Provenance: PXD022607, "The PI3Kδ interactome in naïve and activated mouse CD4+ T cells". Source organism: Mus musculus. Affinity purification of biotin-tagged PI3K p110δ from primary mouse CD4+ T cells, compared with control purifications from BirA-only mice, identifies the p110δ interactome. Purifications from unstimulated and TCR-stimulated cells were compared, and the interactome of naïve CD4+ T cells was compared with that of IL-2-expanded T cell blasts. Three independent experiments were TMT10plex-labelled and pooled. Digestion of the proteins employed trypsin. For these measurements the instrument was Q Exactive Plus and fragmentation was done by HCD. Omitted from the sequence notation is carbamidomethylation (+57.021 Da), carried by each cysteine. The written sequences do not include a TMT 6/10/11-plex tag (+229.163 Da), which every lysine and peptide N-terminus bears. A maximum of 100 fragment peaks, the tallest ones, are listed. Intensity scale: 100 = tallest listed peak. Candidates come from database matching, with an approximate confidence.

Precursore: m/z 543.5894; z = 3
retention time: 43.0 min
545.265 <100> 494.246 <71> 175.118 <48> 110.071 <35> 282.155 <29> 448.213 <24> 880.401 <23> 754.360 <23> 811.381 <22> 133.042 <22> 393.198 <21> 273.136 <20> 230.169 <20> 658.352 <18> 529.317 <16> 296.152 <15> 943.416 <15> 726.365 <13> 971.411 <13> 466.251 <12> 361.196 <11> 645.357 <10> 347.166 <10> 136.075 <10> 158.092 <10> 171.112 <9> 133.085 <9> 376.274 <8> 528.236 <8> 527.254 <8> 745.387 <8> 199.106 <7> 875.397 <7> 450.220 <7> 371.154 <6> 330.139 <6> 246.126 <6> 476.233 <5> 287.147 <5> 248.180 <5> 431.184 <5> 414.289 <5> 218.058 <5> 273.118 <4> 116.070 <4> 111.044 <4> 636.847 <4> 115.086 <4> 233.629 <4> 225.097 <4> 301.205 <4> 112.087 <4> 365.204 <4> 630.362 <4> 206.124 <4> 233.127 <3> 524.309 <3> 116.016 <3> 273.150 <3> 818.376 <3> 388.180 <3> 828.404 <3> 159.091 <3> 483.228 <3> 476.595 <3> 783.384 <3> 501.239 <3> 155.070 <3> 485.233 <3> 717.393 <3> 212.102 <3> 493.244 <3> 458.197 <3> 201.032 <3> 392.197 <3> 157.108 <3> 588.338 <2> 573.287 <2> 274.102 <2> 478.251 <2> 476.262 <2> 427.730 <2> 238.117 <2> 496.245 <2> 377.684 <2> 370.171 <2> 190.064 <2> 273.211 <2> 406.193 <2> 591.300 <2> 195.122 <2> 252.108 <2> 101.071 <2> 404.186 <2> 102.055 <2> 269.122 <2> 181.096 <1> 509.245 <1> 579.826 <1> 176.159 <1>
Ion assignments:
175.12: y1 +R
347.17: y3 +GD
448.21: y4 +T
545.27: y5 +P
273.14: y5^2
658.35: y6 +L
818.38: y7 +C
875.40: y8 +G
393.20: b1 +M(+31.99)
494.25: b2 +T
591.30: b3 +P
754.36: b4 +Y
811.38: b5 +G
971.41: b6 +C
157.11: y1-H2O
158.09: y1-NH3
273.12: y2-NH3
330.14: y3-NH3
431.18: y4-NH3
527.25: y5-H2O
528.24: y5-NH3
476.23: b2-H2O
573.29: b3-H2O
365.20: a1
466.25: a2
726.37: a4
783.38: a5
943.42: a6
171.11: TP-CO internal
181.10: TP-H2O internal
190.06: GC-CO internal
199.11: TP internal
218.06: GC internal
274.10: TGD internal
371.15: PTGD internal
112.09: imm. R-NH3
133.04: imm. C(cam)
136.08: imm. Y
230.17: tag ion
Sequence: M(+31.99)TPYGCLPTGDR, 90%
Mods: dioxidation on M1
Molecular formula: C65[13C]4H110N17[15N]O23S2
Error: -4.5 ppm
Share of listed intensity explained: 64%
Backbone bonds with an ion: 10 of 11
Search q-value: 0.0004
Order not fixed by the main ion series: G10-D11